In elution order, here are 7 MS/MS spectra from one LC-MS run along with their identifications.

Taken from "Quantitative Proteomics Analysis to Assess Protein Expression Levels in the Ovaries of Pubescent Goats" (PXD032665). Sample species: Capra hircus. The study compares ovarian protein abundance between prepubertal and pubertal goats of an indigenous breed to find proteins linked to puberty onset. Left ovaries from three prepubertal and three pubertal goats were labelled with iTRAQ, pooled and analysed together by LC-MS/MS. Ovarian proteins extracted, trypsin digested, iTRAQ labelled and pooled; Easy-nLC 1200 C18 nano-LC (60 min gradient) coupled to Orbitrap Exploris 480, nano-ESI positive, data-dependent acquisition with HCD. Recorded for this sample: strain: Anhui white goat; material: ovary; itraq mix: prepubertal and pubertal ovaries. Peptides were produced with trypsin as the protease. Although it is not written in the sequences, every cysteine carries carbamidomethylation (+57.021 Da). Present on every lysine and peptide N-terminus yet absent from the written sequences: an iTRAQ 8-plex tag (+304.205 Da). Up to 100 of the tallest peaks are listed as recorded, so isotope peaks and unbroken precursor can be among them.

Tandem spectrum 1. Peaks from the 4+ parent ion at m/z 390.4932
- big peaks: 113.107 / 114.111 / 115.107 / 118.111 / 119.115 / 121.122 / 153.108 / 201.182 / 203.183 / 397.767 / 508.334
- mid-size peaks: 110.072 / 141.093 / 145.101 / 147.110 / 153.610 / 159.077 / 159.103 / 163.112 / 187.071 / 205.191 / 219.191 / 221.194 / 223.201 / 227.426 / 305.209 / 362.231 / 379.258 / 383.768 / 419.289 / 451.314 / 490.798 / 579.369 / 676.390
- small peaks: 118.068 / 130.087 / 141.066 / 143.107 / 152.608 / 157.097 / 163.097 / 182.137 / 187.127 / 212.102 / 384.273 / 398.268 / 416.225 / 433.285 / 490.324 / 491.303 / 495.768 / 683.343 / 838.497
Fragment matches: y1 451.314 | y2 508.334 | y3 579.369 | b1 362.231 | b2^2+ 397.767 | b3^2+ 433.285 | b4^2+ 490.798 | y2-H2O 490.324 | y4-H2O 676.390 | whole tag 305.209 | reporter ion 113.107 | reporter ion 114.111 | reporter ion 115.107 | reporter ion 118.111 | reporter ion 119.115 | reporter ion 121.122 | b2^2+ 13C 398.268 | b4^2+ 13C 491.303
Sequence: GKADAGK
Assignment confidence: 90%
Not ruled out: none found
Molecular formula: C47[13C]21H119N18[15N]3O19
Explained intensity: 54%
Neutral mass: 1557.944 Da

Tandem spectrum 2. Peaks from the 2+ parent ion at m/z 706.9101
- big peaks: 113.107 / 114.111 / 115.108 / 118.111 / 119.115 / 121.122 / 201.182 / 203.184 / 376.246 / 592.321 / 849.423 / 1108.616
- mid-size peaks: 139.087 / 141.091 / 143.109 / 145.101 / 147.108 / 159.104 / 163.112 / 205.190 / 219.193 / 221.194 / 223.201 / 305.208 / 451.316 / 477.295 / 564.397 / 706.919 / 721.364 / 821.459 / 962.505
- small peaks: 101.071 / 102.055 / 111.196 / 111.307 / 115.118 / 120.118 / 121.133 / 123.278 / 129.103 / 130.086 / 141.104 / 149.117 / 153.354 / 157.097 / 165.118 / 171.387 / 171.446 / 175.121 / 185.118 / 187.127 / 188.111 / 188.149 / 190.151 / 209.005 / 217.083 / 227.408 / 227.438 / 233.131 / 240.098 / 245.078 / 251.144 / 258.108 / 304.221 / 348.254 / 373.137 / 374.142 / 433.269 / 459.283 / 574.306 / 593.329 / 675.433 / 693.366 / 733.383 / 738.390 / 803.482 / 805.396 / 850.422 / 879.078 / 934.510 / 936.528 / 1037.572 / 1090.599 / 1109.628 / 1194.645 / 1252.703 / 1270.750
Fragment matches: y1 451.316 | y2 564.397 | y5 936.528 | y6 1037.572 | b1 376.246 | b2 477.295 | b3 592.321 | b4 721.364 | b5 849.423 | b6 962.505 | y3-NH3 675.433 | y4-H2O 803.482 | b2-H2O 459.283 | b3-H2O 574.306 | a1 348.254 | a4 693.366 | a6 934.510 | Q immonium 101.071 | E immonium 102.055 | reporter ion 113.107 | reporter ion 114.111 | reporter ion 115.108 | reporter ion 115.118 | reporter ion 118.111 | reporter ion 119.115 | reporter ion 120.118 | reporter ion 121.122 | b3 13C 593.329 | b5 13C 850.422
Sequence: ATDEQLK
Assignment confidence: 99%
Not ruled out: none found
Molecular formula: C47[13C]14H105N15[15N]2O20
Explained intensity: 66%
Neutral mass: 1411.806 Da

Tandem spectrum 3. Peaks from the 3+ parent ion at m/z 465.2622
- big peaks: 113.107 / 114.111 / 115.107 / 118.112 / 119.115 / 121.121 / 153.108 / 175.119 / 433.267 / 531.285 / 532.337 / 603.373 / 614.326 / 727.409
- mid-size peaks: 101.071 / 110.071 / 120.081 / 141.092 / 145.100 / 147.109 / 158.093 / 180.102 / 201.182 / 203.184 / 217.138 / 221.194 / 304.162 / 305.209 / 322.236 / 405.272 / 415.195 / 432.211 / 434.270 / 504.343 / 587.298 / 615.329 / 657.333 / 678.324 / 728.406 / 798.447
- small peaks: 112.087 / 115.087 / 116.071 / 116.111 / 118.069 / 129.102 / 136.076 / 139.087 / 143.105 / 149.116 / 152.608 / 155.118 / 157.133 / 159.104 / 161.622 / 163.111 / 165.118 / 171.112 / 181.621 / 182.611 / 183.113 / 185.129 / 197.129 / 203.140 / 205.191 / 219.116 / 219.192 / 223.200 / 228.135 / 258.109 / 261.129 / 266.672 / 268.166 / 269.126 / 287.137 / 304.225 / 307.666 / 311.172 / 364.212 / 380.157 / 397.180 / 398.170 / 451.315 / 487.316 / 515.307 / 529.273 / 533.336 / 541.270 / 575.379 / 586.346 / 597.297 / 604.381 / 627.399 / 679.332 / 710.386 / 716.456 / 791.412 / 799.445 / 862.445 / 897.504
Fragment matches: y1 175.119 | y2 304.162 | y3 432.211 | y4 531.285 | y5 678.324 | y6 791.412 | y7 862.445 | b1 433.267 | b2 532.337 | b3 603.373 | b4 716.456 | y1-NH3 158.093 | y2-NH3 287.137 | y3-NH3 415.195 | y5-CH4SO 614.326 | y6-CH4SO 727.409 | y7-CH4SO 798.447 | b2-NH3 515.307 | b3-NH3 586.346 | a1 405.272 | a2 504.343 | a3 575.379 | AL-CO internal 157.133 | VA internal 171.112 | AL internal 185.129 | VQ internal 228.135 | QE internal 258.109 | Q immonium 101.071 | R-NH3 immonium 112.087 | reporter ion 113.107 | reporter ion 114.111 | reporter ion 115.107 | reporter ion 116.111 | reporter ion 118.112 | reporter ion 119.115 | reporter ion 121.121 | b1 13C 434.270 | b2 13C 533.336 | b3 13C 604.381 | y5-CH4SO 13C 615.329 | y5 13C 679.332 | y6-CH4SO 13C 728.406 | y7-CH4SO 13C 799.445
Sequence: QVALM[Oxidation]VQER
Assignment confidence: 99%
Not ruled out: none found
Molecular formula: C52[13C]7H104N17[15N]O18S
Explained intensity: 66%
Neutral mass: 1392.765 Da

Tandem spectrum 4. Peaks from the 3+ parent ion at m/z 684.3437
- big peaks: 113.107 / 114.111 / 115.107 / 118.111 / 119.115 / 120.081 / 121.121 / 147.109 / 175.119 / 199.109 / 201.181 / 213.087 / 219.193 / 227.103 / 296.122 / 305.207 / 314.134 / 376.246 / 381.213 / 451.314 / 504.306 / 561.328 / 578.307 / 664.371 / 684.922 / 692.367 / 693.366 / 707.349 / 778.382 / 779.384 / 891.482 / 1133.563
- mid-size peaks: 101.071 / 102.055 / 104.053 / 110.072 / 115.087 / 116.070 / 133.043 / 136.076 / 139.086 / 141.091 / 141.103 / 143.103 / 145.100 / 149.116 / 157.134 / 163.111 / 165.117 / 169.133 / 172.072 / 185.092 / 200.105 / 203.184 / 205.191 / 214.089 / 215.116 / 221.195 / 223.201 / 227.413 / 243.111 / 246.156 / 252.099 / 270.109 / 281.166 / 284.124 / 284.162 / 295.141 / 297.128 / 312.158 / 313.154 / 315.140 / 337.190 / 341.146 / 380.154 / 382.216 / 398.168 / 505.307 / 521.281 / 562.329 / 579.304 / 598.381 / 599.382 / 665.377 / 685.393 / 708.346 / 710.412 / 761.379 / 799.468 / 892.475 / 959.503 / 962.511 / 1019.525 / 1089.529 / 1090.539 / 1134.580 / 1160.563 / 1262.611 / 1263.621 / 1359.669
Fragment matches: y1 175.119 | y2 246.156 | y4 521.281 | y5 578.307 | y6 707.349 | y7 778.382 | y8 891.482 | y9 962.511 | y10 1019.525 | y12 1133.563 | y13 1262.611 | y14 1359.669 | b1 376.246 | b2 504.306 | b3 561.328 | b4 692.367 | b9 1089.529 | b10 1160.563 | a4 664.371 | GGG internal 172.072 | GGGA internal 243.111 | PEG internal 284.124 | PEGG internal 341.146 | PEGGG internal 398.168 | Q immonium 101.071 | E immonium 102.055 | M immonium 104.053 | reporter ion 113.107 | reporter ion 114.111 | reporter ion 115.107 | reporter ion 118.111 | reporter ion 119.115 | reporter ion 121.121 | b2 13C 505.307 | b3 13C 562.329 | a4 13C 665.377 | b4 13C 693.366 | y6 13C 708.346 | y7 13C 779.384 | b9 13C 1090.539 | y13 13C 1263.621
Sequence: AQGMPEGGGALAEGFQAR
Assignment confidence: 99%
Not ruled out: none found
Molecular formula: C80[13C]7H139N26[15N]O28S
Explained intensity: 58%
Species: Capra hircus
Neutral mass: 2050.009 Da

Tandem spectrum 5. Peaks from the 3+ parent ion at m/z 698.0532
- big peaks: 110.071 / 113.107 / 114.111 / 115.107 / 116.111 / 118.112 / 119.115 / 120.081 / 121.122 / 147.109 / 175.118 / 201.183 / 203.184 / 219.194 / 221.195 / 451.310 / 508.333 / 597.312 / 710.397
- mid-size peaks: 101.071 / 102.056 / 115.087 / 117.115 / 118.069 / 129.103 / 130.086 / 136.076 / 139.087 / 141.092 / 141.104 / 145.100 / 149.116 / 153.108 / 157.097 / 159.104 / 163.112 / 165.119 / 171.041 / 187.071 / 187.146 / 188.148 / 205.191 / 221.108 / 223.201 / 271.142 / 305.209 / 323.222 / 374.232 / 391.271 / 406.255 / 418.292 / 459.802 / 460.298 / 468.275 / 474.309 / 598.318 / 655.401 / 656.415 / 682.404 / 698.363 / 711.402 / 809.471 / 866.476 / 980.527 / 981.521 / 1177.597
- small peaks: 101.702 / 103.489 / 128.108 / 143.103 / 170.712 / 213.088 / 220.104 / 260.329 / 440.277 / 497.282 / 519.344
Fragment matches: y1 451.310 | y2 508.333 | y3 655.401 | b1 468.275 | b2 597.312 | b3 710.397 | b4 809.471 | b5 866.476 | b6 980.527 | a1 440.277 | a3 682.404 | E immonium 102.056 | Y immonium 136.076 | whole tag 305.209 | reporter ion 113.107 | reporter ion 114.111 | reporter ion 115.107 | reporter ion 116.111 | reporter ion 117.115 | reporter ion 118.112 | reporter ion 119.115 | reporter ion 121.122 | b2 13C 598.318 | b3 13C 711.402
Sequence: YEIVGNLGEGTFGK
Assignment confidence: 99%
Not ruled out: none found
Molecular formula: C81[13C]14H150N22[15N]2O28
Explained intensity: 57%
Neutral mass: 2091.138 Da

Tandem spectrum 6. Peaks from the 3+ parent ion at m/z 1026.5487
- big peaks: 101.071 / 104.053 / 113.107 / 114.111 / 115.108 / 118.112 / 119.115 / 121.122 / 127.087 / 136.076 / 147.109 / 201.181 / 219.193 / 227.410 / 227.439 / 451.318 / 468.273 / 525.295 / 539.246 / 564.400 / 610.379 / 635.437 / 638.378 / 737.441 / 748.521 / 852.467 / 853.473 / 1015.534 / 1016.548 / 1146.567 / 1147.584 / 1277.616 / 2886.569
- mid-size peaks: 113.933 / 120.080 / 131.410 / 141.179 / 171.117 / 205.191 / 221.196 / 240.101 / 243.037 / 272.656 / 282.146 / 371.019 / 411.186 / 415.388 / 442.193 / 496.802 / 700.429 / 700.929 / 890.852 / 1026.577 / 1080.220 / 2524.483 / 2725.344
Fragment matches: y1 451.318 | y2 564.400 | y3 635.437 | y4 748.521 | y10^2+ 700.429 | b1 468.273 | b2 525.295 | b3 638.378 | b4 737.441 | b5 852.467 | b6 1015.534 | b7 1146.567 | b8 1277.616 | a3 610.379 | PPS internal 282.146 | PPSE internal 411.186 | PSEQ internal 442.193 | PPSEQ internal 539.246 | Q immonium 101.071 | M immonium 104.053 | Y immonium 136.076 | reporter ion 113.107 | reporter ion 114.111 | reporter ion 115.108 | reporter ion 118.112 | reporter ion 119.115 | reporter ion 121.122 | y10^2+ 13C 700.929 | b5 13C 853.473
Sequence: YGIVDYMMEQSGPPSEQILALK
Assignment confidence: 90%
Not ruled out: none found
Molecular formula: C124[13C]14H221N31[15N]2O41S2
Explained intensity: 68%
Neutral mass: 3076.624 Da

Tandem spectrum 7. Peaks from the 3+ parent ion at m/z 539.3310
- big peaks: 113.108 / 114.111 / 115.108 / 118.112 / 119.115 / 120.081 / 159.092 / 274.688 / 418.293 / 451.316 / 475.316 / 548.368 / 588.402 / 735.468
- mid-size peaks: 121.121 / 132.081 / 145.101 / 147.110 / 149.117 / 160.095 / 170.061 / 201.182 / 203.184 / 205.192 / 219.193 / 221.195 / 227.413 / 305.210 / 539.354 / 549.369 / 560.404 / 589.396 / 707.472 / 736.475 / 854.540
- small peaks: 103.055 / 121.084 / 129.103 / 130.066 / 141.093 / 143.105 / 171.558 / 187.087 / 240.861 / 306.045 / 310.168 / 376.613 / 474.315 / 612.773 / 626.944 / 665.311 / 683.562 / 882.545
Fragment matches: y1 451.316 | y2 548.368 | y2^2+ 274.688 | b1 418.293 | b2 475.316 | b3 588.402 | b4 735.468 | b5 882.545 | a3 560.404 | a4 707.472 | a5 854.540 | W immonium 159.092 | whole tag 305.210 | reporter ion 113.108 | reporter ion 114.111 | reporter ion 115.108 | reporter ion 118.112 | reporter ion 119.115 | reporter ion 121.121 | W immonium 13C 160.095 | y2 13C 549.369 | b4 13C 736.475
Sequence: IGLFFWPK
Assignment confidence: 99%
Not ruled out: none found
Molecular formula: C68[13C]14H122N16[15N]2O15
Explained intensity: 66%
Neutral mass: 1614.971 Da